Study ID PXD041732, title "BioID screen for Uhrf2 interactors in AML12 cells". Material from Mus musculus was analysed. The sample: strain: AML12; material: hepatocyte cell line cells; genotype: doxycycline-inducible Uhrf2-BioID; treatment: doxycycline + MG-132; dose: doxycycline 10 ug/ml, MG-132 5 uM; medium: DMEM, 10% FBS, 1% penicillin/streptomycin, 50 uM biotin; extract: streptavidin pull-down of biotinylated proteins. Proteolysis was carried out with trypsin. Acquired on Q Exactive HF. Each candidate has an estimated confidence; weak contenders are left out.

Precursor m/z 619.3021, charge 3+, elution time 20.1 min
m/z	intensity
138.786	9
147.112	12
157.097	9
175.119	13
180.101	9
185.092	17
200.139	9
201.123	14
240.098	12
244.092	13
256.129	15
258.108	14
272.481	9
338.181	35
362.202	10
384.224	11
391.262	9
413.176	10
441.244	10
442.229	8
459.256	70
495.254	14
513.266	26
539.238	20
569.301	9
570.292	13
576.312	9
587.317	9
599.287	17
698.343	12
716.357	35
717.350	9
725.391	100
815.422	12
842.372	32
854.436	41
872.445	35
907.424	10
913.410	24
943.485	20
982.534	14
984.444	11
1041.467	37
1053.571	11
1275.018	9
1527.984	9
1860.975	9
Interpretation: ANREQQDAAGVEQPSQK (firm, 99%)
Mods: none; Monoisotopic mass: 1854.8820 Da; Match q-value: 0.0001; Source protein: Histone-lysine N-methyltransferase 2A (Kmt2a, P55200); Position in protein: 3583-3599; Precursor neutral mass: 1854.884 Da; Order not shown by the fragments: A1-Q5, Q6-D7, S15-Q16
Fragment ions: y1 +K at 147.112; y3 +SQ at 362.202; y4 +P at 459.256; y5 +Q at 587.317; y6 +E at 716.357; y7 +V at 815.422; y8 +G at 872.445; y9 +A at 943.485; b5 at 599.287; b7 +QD at 842.372; b8 +A at 913.410; b9 +A at 984.444; b10 +G at 1041.467; y4-18 at 441.244; y4-17 at 442.229; y5-18 at 569.301; y6-18 at 698.343; y8-18 at 854.436; b7-17(2+) at 413.176; GV internal at 157.097; PS internal at 185.092; EQ-18 internal at 240.098; QD internal at 244.092; EQ internal at 258.108